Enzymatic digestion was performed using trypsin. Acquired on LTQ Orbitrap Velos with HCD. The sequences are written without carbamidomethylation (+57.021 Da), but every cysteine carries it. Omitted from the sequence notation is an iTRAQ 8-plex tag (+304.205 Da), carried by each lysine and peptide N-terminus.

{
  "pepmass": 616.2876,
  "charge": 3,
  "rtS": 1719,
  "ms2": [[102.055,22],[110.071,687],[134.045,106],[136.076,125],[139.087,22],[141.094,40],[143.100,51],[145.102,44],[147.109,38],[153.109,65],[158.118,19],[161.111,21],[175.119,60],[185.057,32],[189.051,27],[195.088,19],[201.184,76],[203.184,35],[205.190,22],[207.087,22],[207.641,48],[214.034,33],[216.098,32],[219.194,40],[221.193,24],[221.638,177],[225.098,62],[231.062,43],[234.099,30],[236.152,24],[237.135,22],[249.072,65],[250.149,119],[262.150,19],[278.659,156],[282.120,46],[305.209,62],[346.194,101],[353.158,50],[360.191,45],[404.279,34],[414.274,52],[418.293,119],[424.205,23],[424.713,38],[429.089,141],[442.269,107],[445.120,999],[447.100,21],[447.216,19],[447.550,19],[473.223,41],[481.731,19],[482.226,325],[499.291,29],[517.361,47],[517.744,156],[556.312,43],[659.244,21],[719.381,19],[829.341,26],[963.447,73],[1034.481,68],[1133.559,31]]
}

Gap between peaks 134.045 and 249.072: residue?
The gap comes to 115.027. The residue that fits is aspartate (D), residue mass 115.027.

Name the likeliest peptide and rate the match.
{"HGGYEN(+0.98)AVHSGALDD": "firm"}

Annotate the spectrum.
y(1) +D = 134.045, y(2) +D = 249.072, b(1) +H = 442.269, b(1)(2+) = 221.638, b(2) +G = 499.291, b(2)(2+) = 250.149, b(3) +G = 556.312, b(3)(2+) = 278.659, b(4) +Y = 719.381, b(4)(2+) = 360.191, b(5)(2+) +E = 424.713, b(6) +N(+0.98) = 963.447, b(6)(2+) = 482.226, b(7) +A = 1034.481, b(7)(2+) = 517.744, b(8) +V = 1133.559, y(2)-18 = 231.062, b(6)-18(2+) = 473.223, a(1) = 414.274, internal-HS-18 = 207.087, internal-SGA = 216.098, internal-HS = 225.098, internal-VH = 237.135, internal-HSG = 282.120, internal-HSGA = 353.158, E immonium = 102.055, H immonium = 110.071, Y immonium = 136.076, intact tag = 305.209

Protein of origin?
T-complex protein 1 subunit alpha (Tcp1, P28480, Rattus norvegicus), residues 542 to 556.

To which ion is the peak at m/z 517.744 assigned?
Peak m/z 517.744 -> b(7)(2+): the first 7 residues (HGGYENA), charge 2+.

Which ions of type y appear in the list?
y1 and y2.

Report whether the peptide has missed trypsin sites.
It has none.